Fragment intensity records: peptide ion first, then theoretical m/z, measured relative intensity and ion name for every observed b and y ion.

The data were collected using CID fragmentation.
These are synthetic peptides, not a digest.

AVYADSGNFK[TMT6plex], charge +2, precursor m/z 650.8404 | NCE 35
334.176[194] = b3+
376.276[957] = y1+
391.224[21] = y5++
405.213[194] = b4+
448.737[43] = y6++
484.256[140] = y7++
520.240[269] = b5+
523.344[527] = y2+
565.788[1000] = y8++
607.272[344] = b6+
615.322[108] = y9++
637.387[355] = y3+
664.294[75] = b7+
694.409[441] = y4+
778.337[161] = b8+
781.441[516] = y5+
896.468[559] = y6+
925.405[376] = b9+
967.505[269] = y7+
1130.568[86] = y8+

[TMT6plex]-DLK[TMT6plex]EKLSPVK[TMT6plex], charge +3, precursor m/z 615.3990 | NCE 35
330.218[30] = y4++
345.197[90] = b1+
376.276[280] = y1+
386.760[20] = y5++
408.273[110] = b3++
472.794[420] = b4++
536.842[1000] = b5++
593.384[530] = b6++
636.900[20] = b7++
659.429[370] = y4+
734.961[230] = b9++
772.513[140] = y5+
815.539[30] = b3+
900.608[80] = y6+
944.582[60] = b4+
1029.651[50] = y7+
1072.677[60] = b5+
1185.761[30] = b6+

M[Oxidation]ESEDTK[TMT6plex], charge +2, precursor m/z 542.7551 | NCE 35
277.085[308] = b2+
364.117[128] = b3+
376.276[1000] = y1+
404.716[51] = y5++
469.237[51] = y6++
477.323[564] = y2+
493.160[231] = b4+
592.350[564] = y3+
608.187[205] = b5+
709.234[103] = b6+
721.393[282] = y4+
808.425[385] = y5+

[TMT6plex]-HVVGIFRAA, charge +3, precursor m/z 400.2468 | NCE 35
184.118[10] = b1++
232.634[20] = y4++
233.652[140] = b2++
283.187[430] = b3++
289.176[60] = y5++
311.697[170] = b4++
317.193[40] = y3+
367.229[490] = b1+
368.239[140] = b5++
464.262[370] = y4+
466.298[690] = b2+
555.343[20] = b8++
565.366[70] = b3+
577.346[90] = y5+
622.387[100] = b4+
634.367[1000] = y6+
733.436[70] = y7+
735.471[10] = b5+

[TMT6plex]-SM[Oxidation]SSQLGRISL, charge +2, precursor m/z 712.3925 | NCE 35
219.134[50] = y2+
317.202[200] = b1+
332.218[50] = y3+
464.238[100] = b2+
488.319[100] = y4+
545.341[350] = y5+
546.787[1000] = b8++
551.270[100] = b3+
554.295[50] = y10++
603.329[400] = b9++
638.302[250] = b4+
646.845[600] = b10++
658.425[325] = y6+
766.360[375] = b5+
786.483[100] = y7+
873.515[300] = y8+
879.444[250] = b6+
936.466[100] = b7+
960.547[275] = y9+
1107.583[150] = y10+
1205.651[225] = b9+

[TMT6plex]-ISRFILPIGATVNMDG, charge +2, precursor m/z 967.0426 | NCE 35
343.254[20] = b1+
436.150[10] = y4+
585.384[40] = b8++
586.387[30] = b3+
613.895[60] = b9++
636.266[20] = y6+
649.413[70] = b10++
699.937[200] = b11++
733.456[40] = b4+
749.471[140] = b12++
752.403[10] = y14++
764.324[20] = y8+
795.919[20] = y15++
806.493[330] = b13++
846.540[180] = b5+
872.013[220] = b14++
877.408[20] = y9+
929.527[1000] = b15++
959.624[70] = b6+
974.461[30] = y10+
1056.677[20] = b7+
1087.545[60] = y11+
1169.761[130] = b8+
1226.782[40] = b9+
1297.819[80] = b10+
1398.867[40] = b11+
1497.935[50] = b12+
1590.831[40] = y15+
1611.978[10] = b13+

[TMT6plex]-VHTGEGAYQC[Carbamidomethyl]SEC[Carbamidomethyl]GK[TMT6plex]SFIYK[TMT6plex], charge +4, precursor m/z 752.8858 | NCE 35
270.173[20] = y2++
312.687[10] = b4++
329.239[30] = b1+
376.276[280] = y1+
377.208[70] = b5++
400.249[20] = y4++
405.719[210] = b6++
415.265[20] = y6+++
441.238[420] = b7++
443.765[20] = y5++
466.298[90] = b2+
487.616[40] = y8+++
522.769[320] = b8++
530.630[60] = y9+++
539.339[900] = y2+
559.641[30] = y10+++
567.345[30] = b3+
586.799[750] = b9++
612.984[70] = y11+++
622.394[150] = y6++
624.367[50] = b4+
650.905[330] = y7++
652.423[590] = y3+
655.671[230] = y12+++
666.814[310] = b10++
708.340[950] = b15+++
710.025[340] = y13+++
710.330[340] = b11++
730.920[1000] = y8++
733.704[40] = y14+++
737.351[630] = b16+++
774.851[160] = b12++
786.373[640] = b17+++
795.442[270] = y9++
799.492[150] = y4+
810.431[60] = b6+
814.733[120] = y17+++
824.068[910] = b18+++
838.958[730] = y10++
848.415[50] = y18+++
854.866[80] = b13++
878.422[350] = b19+++
881.468[160] = b7+
883.377[70] = b14++
886.524[200] = y5+
894.102[40] = y19+++
918.973[880] = y11++
983.002[470] = y12++
1044.531[120] = b8+
1062.006[20] = b15++
1064.534[190] = y13++
1100.053[50] = y14++
1105.522[100] = b16++
1128.563[60] = y15++
1172.590[60] = b9+
1179.056[50] = b17++
1332.620[40] = b10+

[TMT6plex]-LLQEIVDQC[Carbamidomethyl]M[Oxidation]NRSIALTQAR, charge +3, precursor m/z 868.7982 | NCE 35
713.440[222] = b4+
782.888[1000] = y13++
826.524[222] = b5+
925.592[111] = b6+
973.505[111] = b14++
1040.619[778] = b7+
1131.570[222] = y19++
1215.638[111] = b19++

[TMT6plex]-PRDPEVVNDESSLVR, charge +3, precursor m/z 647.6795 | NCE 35
242.166[30] = b2++
274.187[10] = y2+
299.679[380] = b3++
345.693[20] = y6++
348.206[10] = b4++
387.271[20] = y3+
412.727[220] = b5++
460.228[20] = y8++
462.261[210] = b6++
474.303[50] = y4+
483.324[20] = b2+
509.762[10] = y9++
511.795[250] = b7++
559.296[40] = y10++
561.336[170] = y5+
568.817[190] = b8++
598.351[140] = b3+
626.330[1000] = b9++
672.344[90] = y12++
690.378[320] = y6+
695.404[20] = b4+
729.857[60] = y13++
734.367[30] = b11++
777.883[60] = b12++
805.405[220] = y7+
807.908[60] = y14++
824.446[60] = b5+
834.426[90] = b13++
883.960[140] = b14++
919.448[200] = y8+
923.515[100] = b6+
1018.516[90] = y9+
1022.583[50] = b7+
1117.585[30] = y10+
1136.626[20] = b8+
1343.680[140] = y12+

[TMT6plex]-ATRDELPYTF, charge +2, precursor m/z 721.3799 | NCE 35
267.134[110] = y2+
301.207[80] = b1+
402.255[360] = b2+
430.197[20] = y3+
458.258[280] = b6++
506.785[400] = b7++
527.250[310] = y4+
558.356[40] = b3+
588.317[600] = b8++
638.840[1000] = b9++
640.334[130] = y5+
673.383[420] = b4+
769.377[20] = y6+
802.426[330] = b5+
915.510[770] = b6+
1040.505[20] = y8+
1141.552[50] = y9+
1175.626[240] = b8+
1276.673[20] = b9+

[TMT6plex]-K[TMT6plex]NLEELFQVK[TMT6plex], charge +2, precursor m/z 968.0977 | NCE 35
376.276[938] = y1+
475.344[556] = y2+
536.824[185] = b5++
561.324[25] = y7++
587.428[556] = b1+
593.366[235] = b6++
603.403[457] = y3+
617.866[12] = y8++
666.900[271] = b7++
674.887[62] = y9++
701.471[407] = b2+
730.929[1000] = b8++
750.471[642] = y4+
780.464[457] = b9++
814.555[284] = b3+
863.555[753] = y5+
943.598[864] = b4+
992.598[531] = y6+
1072.640[790] = b5+
1121.640[358] = y7+
1185.724[593] = b6+
1234.724[271] = y8+
1332.793[716] = b7+
1348.767[605] = y9+
1460.851[889] = b8+
1559.920[938] = b9+

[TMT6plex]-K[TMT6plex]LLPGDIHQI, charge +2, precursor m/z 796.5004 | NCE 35
260.160[20] = y2+
397.219[120] = y3+
510.303[200] = y4+
541.852[530] = b6++
587.428[100] = b1+
598.394[290] = b7++
625.330[10] = y5+
666.924[1000] = b8++
682.352[10] = y6+
700.512[170] = b2+
730.953[950] = b9++
779.405[540] = y7+
813.596[490] = b3+
892.489[40] = y8+
967.670[20] = b5+
1005.573[30] = y9+
1082.697[860] = b6+
1195.781[340] = b7+
1332.840[70] = b8+